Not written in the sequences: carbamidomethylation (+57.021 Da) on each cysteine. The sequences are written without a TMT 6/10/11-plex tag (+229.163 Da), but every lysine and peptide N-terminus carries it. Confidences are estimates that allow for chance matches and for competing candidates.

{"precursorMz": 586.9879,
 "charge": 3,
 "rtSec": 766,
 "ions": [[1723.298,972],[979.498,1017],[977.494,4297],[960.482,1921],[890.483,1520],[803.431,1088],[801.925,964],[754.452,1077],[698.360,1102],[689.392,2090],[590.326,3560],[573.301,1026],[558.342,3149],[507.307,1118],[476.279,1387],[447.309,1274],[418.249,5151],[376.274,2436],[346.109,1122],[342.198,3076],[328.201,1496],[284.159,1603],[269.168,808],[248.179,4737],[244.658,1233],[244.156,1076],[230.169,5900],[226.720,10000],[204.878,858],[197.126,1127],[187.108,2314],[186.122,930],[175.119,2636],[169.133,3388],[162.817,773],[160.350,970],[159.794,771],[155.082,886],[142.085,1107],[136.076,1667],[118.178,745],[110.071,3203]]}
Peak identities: y1 +R at 175.119; y4 +TIS at 476.279; y5 +N at 590.326; y6 +V at 689.392; y7 +N at 803.431; y8 +S at 890.483; y9 +S at 977.494; b2 +ST at 418.249; y5-NH3 at 573.301; y9-NH3 at 960.482; int(PVS) at 284.159; cleaved tag at 230.169
Putative peptide: STPAPVSSNVNTISR - 99%
Modified residues: only the fixed ones; Molecular formula: C71[13C]4H128N21[15N]O26; Explained intensity: 37%; Backbone bonds with an ion: 8 of 14; Neutral mass: 1757.942 Da; Order taken from the database: S1-T2, P3-V6, T12-S14

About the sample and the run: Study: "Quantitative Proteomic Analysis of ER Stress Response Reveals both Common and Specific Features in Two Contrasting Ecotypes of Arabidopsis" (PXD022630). The sample comes from Arabidopsis thaliana. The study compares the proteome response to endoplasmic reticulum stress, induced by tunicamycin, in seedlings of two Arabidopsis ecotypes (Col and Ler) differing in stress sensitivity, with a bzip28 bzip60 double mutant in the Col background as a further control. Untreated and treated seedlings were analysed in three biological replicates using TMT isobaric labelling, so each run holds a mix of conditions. Sample conditions: material: whole seedlings. Proteolysis was carried out with trypsin. Spectra from Q Exactive, fragmentation method HCD.